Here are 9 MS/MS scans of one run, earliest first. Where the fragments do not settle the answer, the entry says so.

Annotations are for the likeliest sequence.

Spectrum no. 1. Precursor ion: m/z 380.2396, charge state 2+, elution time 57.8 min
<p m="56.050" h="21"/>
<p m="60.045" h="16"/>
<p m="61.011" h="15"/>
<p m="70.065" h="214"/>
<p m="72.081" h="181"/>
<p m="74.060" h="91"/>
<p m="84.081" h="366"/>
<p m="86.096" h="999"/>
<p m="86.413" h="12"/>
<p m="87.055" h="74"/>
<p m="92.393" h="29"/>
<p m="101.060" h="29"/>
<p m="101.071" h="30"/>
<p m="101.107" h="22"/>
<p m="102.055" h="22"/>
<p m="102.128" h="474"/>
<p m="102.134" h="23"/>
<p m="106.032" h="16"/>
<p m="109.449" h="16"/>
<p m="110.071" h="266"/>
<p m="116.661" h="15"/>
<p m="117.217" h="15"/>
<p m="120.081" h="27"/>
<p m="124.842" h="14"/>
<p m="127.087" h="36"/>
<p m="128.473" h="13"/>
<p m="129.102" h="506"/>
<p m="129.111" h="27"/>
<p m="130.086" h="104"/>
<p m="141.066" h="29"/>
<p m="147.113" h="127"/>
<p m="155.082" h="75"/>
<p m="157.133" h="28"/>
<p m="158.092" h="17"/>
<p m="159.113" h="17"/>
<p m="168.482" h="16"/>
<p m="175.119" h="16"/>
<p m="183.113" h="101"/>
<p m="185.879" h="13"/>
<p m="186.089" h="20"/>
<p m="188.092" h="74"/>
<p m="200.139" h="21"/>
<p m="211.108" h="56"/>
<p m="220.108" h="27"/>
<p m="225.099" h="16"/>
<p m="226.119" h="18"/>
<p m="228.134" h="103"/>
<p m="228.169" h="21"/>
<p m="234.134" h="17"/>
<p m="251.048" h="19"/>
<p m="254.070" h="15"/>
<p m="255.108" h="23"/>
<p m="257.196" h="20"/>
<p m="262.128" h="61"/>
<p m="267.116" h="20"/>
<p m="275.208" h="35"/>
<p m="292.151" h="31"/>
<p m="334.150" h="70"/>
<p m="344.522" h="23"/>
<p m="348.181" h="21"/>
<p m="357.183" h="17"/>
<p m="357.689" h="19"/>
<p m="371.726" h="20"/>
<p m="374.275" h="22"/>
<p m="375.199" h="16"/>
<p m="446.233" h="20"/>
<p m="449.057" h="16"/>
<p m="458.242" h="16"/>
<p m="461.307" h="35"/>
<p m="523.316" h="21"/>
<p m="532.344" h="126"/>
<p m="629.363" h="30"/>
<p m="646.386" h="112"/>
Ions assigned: 60.05 is immonium S | 72.08 is immonium V | 84.08 is immonium K-17 | 86.10 is immonium L/I | 87.06 is immonium N | 101.11 is immonium K | 129.10 is y1-18 | 130.09 is y1-17 | 147.11 is y1 | 200.14 is a2 | 211.11 is b2-17 | 228.13 is b2 | 257.20 is y2-18 | 275.21 is y2 | 371.73 is prec-17^2 | 374.28 is y3 | 461.31 is y4 | 532.34 is y5 | 629.36 is y6-17 | 646.39 is y6
Possible peptides:
1) LNASVKK: secure
Elemental formula: C33H62N10O10; Theoretical neutral mass: 758.4650 Da; Bonds covered: 6 of 6

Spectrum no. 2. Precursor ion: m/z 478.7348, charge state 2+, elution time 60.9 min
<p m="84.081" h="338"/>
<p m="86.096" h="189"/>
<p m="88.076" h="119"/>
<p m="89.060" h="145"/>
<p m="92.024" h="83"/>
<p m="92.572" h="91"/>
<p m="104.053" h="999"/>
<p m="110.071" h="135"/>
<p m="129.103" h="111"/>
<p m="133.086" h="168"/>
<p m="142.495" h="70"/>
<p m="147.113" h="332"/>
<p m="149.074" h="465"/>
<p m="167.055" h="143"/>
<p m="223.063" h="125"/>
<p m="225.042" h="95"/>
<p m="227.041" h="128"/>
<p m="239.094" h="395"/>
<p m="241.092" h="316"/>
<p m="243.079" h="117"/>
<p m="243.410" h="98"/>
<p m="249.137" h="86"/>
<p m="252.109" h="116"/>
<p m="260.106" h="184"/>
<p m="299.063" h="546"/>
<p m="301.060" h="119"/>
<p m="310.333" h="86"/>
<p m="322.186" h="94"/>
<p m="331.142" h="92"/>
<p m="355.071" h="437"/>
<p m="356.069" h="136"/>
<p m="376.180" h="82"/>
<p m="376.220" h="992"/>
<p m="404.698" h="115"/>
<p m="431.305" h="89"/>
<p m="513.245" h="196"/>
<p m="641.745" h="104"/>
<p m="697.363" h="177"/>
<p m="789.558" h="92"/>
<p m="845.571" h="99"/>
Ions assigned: 84.08 is immonium K-17 | 86.10 is immonium L/I | 104.05 is immonium M | 110.07 is immonium H | 129.10 is y1-18 | 147.11 is y1 | 243.08 is b2-17 | 260.11 is b2 | 322.19 is AIH internal | 331.14 is b3 | 376.18 is y3 | 404.70 is y7-17^2 | 513.25 is y4 | 697.36 is y6
Possible peptides:
1) MQAIHNDK: favoured

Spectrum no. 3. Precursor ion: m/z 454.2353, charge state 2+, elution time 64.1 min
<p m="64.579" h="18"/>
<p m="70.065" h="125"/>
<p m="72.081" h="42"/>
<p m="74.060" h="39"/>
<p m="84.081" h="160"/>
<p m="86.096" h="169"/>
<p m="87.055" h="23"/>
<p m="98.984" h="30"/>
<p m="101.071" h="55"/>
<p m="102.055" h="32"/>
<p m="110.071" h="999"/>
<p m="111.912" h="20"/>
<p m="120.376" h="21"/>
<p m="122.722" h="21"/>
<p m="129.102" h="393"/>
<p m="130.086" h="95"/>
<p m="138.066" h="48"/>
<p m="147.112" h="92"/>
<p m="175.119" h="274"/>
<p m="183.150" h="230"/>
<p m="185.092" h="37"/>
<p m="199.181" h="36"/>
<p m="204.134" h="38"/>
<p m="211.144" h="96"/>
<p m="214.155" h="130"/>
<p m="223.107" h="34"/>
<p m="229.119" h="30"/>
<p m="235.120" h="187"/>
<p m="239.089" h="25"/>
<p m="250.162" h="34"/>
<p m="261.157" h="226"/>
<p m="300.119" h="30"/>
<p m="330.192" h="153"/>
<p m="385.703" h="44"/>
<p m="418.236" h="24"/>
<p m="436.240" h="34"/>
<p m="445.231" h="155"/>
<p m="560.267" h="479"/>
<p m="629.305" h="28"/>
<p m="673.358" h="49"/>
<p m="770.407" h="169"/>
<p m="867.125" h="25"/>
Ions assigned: 70.07 is immonium P | 84.08 is immonium K-17 | 86.10 is immonium L/I | 110.07 is immonium H | 129.10 is y1-18 | 130.09 is y1-17 | 147.11 is y1 | 183.15 is PL-28 internal | 185.09 is PS internal | 204.13 is y2 | 211.14 is PL internal | 223.11 is y5-18^2 | 235.12 is b2 | 261.16 is y3 | 300.12 is PSD internal | 330.19 is b3-18 | 385.70 is y8^2 | 445.23 is prec-18^2 | 560.27 is y6 | 629.31 is b6-18 | 673.36 is y7 | 770.41 is y8
Possible peptides:
1) HPLPSDGGK: probable
Elemental formula: C39H62N12O13; Theoretical neutral mass: 906.4559 Da; Bonds covered: 6 of 8

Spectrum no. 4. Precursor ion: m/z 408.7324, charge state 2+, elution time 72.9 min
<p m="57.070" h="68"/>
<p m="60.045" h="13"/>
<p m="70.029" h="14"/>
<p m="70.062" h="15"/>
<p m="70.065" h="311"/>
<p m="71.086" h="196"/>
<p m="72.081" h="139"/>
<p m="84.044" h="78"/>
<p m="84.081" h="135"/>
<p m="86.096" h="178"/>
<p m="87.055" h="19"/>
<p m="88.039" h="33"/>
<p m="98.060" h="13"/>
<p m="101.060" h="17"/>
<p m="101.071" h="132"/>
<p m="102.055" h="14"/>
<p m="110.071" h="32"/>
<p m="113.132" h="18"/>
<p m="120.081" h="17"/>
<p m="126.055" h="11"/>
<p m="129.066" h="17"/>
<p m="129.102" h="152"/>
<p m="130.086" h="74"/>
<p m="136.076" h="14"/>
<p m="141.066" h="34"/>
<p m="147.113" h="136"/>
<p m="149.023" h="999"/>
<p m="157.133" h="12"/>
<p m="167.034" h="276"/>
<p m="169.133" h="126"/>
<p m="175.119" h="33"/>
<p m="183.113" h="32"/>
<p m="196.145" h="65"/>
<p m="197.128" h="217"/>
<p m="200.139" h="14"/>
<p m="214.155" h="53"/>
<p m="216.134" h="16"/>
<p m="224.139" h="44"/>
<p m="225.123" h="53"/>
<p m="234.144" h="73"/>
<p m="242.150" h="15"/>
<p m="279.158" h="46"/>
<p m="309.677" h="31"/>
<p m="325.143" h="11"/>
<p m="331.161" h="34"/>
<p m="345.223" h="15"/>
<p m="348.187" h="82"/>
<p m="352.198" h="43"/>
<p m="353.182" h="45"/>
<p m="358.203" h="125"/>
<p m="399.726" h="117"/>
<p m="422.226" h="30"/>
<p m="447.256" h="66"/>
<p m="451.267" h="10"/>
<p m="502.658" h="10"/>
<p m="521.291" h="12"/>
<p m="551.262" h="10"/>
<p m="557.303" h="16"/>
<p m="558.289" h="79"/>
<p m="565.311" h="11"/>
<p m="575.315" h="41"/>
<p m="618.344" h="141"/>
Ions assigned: 60.05 is immonium S | 72.08 is immonium V | 84.04 is immonium Q-17 | 84.08 is immonium K-17 | 86.10 is immonium L/I | 87.06 is immonium N | 101.07 is a1 | 129.10 is y1-18 | 130.09 is y1-17 | 147.11 is y1 | 214.16 is a2 | 216.13 is y2-18 | 224.14 is b2-18 | 225.12 is b2-17 | 234.14 is y2 | 242.15 is b2 | 279.16 is y5-18^2 | 331.16 is y3-17 | 348.19 is y3 | 352.20 is b3-18 | 353.18 is b3-17 | 399.73 is prec-18^2 | 447.26 is y4 | 451.27 is b4-18 | 557.30 is y5-18 | 558.29 is y5-17 | 565.31 is b5-18 | 575.32 is y5
Possible peptides:
1) QLQVNSK: probable
Elemental formula: C34H61N11O12; Theoretical neutral mass: 815.4501 Da; Bonds covered: 5 of 6

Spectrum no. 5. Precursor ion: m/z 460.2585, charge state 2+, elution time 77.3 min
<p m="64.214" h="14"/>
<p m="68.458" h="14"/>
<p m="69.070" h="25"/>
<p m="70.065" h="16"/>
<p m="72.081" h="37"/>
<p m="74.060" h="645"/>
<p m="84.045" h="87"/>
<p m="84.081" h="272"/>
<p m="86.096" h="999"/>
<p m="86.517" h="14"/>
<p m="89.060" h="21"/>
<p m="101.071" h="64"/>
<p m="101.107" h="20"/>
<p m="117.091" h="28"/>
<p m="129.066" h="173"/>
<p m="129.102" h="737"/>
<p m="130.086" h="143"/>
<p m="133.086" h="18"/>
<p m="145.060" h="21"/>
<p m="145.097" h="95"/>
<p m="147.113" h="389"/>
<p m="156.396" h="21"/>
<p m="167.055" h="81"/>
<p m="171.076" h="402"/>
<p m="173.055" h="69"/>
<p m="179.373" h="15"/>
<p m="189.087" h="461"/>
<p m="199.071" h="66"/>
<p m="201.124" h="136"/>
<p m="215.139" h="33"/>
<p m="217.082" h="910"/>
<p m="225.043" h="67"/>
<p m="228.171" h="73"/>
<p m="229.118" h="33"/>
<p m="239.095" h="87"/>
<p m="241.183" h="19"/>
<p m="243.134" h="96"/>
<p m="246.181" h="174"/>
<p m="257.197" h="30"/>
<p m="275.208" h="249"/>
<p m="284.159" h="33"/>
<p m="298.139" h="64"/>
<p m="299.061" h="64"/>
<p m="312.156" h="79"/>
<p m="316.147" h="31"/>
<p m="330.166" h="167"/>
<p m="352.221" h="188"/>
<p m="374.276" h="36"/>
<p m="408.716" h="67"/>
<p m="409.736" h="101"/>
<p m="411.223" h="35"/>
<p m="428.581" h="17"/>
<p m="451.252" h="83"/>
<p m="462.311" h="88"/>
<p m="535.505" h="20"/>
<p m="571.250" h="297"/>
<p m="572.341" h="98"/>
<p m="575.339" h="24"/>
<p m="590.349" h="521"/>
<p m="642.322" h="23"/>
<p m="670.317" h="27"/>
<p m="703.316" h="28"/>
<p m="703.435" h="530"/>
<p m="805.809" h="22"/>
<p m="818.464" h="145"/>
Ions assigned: 72.08 is immonium V | 74.06 is a1 | 84.05 is immonium E-18 | 84.08 is immonium K-17 | 86.10 is immonium L/I | 101.11 is immonium K | 129.10 is y1-18 | 130.09 is y1-17 | 147.11 is y1 | 189.09 is a2 | 199.07 is b2-18 | 201.12 is DI-28 internal | 215.14 is IE-28 internal | 217.08 is b2 | 228.17 is VK internal | 229.12 is DI internal | 243.13 is IE internal | 257.20 is y2-18 | 275.21 is y2 | 312.16 is b3-18 | 330.17 is b3 | 352.22 is y6^2 | 374.28 is y3 | 409.74 is y7^2 | 451.25 is prec-18^2 | 572.34 is y5-18 | 590.35 is y5 | 703.44 is y6 | 818.46 is y7
Possible peptides:
1) TDIESVKK: probable
Elemental formula: C39H70N10O15; Theoretical neutral mass: 918.5022 Da; Bonds covered: 6 of 7

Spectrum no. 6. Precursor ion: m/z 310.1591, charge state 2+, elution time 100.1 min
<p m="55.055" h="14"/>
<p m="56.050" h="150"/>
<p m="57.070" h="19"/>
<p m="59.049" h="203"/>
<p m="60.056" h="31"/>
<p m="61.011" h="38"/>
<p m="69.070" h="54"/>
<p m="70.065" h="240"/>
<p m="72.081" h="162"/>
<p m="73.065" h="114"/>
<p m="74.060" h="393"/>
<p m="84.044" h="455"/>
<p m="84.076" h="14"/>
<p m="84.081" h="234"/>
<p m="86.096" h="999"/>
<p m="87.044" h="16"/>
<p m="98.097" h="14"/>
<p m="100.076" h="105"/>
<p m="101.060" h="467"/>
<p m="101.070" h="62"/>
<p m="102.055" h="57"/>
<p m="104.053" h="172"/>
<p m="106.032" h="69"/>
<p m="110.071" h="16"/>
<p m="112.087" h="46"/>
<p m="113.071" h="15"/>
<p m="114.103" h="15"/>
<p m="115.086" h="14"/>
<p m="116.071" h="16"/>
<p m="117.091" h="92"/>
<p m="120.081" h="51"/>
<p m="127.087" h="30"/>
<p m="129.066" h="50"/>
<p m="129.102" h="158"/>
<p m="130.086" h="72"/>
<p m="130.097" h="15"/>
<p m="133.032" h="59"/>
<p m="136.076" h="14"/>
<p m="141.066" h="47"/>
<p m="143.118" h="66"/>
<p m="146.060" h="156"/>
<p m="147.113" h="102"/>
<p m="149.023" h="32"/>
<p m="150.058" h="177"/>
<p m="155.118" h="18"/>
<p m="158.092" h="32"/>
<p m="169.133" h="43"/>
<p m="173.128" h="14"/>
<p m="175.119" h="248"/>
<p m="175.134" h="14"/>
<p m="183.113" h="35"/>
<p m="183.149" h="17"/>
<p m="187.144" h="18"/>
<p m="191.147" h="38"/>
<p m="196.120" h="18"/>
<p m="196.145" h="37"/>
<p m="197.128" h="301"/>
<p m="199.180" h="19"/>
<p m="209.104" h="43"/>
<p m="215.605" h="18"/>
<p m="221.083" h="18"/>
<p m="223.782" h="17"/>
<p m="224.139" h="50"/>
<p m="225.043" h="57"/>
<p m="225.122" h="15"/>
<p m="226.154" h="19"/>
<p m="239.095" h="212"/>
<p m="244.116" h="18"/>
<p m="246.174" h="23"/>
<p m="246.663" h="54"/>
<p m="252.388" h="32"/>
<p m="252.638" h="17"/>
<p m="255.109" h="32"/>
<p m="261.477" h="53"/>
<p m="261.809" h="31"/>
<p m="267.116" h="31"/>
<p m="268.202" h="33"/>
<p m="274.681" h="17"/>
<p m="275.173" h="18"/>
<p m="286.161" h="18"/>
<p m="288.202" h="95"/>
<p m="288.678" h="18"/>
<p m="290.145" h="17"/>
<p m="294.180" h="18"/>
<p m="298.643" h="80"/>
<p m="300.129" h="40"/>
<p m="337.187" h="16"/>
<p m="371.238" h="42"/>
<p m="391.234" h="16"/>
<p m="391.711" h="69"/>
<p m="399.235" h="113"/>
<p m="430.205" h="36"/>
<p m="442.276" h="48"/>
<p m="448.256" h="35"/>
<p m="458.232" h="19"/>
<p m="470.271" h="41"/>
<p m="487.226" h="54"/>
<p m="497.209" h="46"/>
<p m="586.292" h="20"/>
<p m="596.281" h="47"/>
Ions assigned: no assignments
Possible peptides: not identified

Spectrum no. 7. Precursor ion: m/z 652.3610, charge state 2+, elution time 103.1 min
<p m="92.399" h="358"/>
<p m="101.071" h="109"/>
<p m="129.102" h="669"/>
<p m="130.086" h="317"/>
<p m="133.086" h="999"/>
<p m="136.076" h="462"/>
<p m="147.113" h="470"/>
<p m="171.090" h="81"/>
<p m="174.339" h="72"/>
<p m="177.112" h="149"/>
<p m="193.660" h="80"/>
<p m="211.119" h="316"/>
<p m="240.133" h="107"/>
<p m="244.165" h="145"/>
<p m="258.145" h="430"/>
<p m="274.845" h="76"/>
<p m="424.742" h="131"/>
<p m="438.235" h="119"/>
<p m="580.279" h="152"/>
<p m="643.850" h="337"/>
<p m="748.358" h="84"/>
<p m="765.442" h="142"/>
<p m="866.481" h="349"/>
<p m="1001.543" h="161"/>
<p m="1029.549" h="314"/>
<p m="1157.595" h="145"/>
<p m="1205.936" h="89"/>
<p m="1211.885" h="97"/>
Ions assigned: no assignments
Possible peptides: unknown

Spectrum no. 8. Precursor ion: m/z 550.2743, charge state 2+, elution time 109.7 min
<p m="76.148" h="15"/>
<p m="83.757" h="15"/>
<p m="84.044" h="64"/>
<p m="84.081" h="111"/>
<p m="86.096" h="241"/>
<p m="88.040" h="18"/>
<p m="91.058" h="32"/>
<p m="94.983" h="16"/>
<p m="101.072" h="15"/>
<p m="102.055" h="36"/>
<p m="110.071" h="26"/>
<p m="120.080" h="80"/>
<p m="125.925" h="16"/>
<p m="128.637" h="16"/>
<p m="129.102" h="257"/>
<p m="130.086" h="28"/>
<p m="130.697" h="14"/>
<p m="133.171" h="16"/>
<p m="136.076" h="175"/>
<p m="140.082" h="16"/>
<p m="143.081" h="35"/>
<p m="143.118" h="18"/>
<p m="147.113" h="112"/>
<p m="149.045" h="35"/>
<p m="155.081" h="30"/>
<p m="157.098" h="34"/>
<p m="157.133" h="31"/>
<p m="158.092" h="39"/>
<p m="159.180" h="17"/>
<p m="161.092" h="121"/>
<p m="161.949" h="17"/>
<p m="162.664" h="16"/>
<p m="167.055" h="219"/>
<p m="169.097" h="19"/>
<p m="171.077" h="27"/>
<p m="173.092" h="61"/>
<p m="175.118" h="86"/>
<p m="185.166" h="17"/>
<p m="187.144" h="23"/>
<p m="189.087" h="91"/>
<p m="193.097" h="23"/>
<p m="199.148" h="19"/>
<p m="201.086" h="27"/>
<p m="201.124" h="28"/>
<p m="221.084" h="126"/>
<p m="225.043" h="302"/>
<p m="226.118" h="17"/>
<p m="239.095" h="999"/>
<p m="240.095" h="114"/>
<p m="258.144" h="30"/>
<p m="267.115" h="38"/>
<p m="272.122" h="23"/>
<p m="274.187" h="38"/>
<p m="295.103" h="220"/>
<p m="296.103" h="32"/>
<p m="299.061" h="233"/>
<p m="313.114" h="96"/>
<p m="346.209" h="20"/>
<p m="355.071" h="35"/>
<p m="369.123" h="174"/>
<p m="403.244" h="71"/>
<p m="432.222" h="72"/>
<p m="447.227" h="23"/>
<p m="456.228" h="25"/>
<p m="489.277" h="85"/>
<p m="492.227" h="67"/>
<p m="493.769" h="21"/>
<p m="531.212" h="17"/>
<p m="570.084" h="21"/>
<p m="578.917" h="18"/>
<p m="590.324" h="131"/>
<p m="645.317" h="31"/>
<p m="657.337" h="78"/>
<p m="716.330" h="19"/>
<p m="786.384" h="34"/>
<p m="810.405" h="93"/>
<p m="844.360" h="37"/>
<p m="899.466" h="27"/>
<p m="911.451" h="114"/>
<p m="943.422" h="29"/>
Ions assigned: no assignments
Possible peptides: no confident match

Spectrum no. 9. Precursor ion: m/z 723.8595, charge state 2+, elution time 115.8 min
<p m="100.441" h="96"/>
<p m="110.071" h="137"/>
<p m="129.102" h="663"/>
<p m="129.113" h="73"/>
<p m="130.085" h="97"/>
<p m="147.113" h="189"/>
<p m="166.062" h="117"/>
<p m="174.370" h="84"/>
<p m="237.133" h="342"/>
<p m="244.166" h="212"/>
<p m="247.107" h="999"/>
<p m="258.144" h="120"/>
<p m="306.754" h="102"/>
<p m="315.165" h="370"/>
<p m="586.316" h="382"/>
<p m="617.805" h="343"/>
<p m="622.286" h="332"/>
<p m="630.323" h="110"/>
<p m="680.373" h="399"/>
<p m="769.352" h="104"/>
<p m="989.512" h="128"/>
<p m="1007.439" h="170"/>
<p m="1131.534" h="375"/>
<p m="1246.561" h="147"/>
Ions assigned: no assignments
Possible peptides: not identified

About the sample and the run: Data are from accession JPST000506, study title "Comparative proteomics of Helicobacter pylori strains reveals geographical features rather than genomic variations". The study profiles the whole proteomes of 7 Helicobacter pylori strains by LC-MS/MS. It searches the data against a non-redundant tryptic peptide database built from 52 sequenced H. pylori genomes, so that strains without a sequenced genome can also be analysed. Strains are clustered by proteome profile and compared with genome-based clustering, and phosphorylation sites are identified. Experimental condition: organism: Helicobacter pylori. Cleavage enzyme: trypsin.